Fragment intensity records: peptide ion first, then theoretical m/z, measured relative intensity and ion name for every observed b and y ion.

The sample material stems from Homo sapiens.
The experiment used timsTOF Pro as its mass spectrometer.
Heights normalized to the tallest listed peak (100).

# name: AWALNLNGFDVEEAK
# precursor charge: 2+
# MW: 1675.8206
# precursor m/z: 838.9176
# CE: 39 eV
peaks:
258.12 (84) "b2"
329.16 (100) "b3"
347.19 (45) "y3"
442.24 (40) "b4"
556.29 (45) "b5"
575.30 (41) "y5"
669.37 (29) "b6"
690.33 (52) "y6"
837.40 (24) "y7"
840.44 (35) "b8"
894.42 (42) "y8"
1008.46 (30) "y9"
1121.55 (24) "y10"
1235.59 (18) "y11"
1348.67 (34) "y12"
1419.71 (30) "y13"

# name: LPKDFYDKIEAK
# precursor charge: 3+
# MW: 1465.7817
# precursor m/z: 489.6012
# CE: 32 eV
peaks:
339.24 (44) "b3"
460.28 (73) "y4"
588.37 (38) "y5"
628.83 (100) "y10^2"
703.40 (15) "y6"
866.46 (71) "y7"
879.42 (37) "b7"
1128.56 (35) "y9"
1256.65 (55) "y10"

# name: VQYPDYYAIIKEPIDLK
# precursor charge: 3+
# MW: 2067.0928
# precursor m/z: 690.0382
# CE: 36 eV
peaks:
228.13 (70) "b2"
375.22 (66) "y3"
391.20 (57) "b3"
488.25 (14) "b4"
585.36 (77) "y5"
714.40 (38) "y6"
733.42 (88) "y12^2"
839.46 (46) "y14^2"
842.50 (45) "y7"
920.99 (70) "y15^2"
955.58 (32) "y8"
985.02 (100) "y16^2"
1068.67 (36) "y9"
1139.70 (24) "y10"
1302.77 (33) "y11"

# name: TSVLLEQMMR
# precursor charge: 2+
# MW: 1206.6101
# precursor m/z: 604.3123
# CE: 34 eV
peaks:
401.24 (43) "b4"
565.26 (66) "y4"
694.30 (100) "y5"
807.39 (49) "y6"
920.47 (83) "y7"
1019.54 (63) "y8"

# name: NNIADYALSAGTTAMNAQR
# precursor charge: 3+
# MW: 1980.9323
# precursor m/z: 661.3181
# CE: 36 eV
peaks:
488.26 (81) "y4"
619.30 (74) "y5"
690.34 (46) "y6"
762.34 (100) "b7"
791.38 (81) "y7"
877.43 (47) "y17^2"
892.43 (64) "y8"
949.45 (68) "y9"
1020.49 (29) "y10"
1090.52 (17) "b11"
1107.52 (22) "y11"
1291.64 (75) "y13"

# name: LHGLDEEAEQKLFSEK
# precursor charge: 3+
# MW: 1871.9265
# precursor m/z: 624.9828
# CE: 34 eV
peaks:
251.15 (100) "b2"
333.17 (65) "b6^2"
376.22 (64) "y6^2"
497.73 (59) "b9^2"
536.28 (27) "b5"
623.34 (59) "y5"
665.33 (39) "b6"
726.85 (98) "y12^2"
751.43 (49) "y6"
794.37 (54) "b7"
811.90 (88) "y14^2"
865.41 (33) "b8"
879.49 (43) "y7"
880.43 (35) "y15^2"
994.45 (15) "b9"
1008.54 (35) "y8"
1122.51 (43) "b10"